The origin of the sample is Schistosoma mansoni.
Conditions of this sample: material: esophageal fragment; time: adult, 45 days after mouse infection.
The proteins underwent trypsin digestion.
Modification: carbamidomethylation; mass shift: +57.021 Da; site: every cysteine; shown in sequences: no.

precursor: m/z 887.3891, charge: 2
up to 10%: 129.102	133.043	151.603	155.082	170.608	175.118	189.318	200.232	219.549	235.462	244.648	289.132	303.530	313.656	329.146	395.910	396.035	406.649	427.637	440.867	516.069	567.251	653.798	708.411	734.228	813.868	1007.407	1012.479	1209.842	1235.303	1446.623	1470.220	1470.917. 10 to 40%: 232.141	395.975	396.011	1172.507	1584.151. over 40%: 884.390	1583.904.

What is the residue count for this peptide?
Number of residues: 15.

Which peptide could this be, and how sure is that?
- QAECICKPGYYGDGR (prob. 99%)

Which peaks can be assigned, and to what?
mz,ion
175.118,y(1)
232.141,y(2)
567.251,y(5)
884.390,y(8)
1012.479,y(9)
1172.507,y(10)
329.146,b(3)
133.043,imm(C(cam))

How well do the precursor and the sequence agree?
The mass error is +1.5 ppm, as the calculated m/z is 887.3878.

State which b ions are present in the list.
b3.

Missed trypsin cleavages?
No.

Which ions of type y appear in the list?
y1, y2, y5, y8, y9 and y10.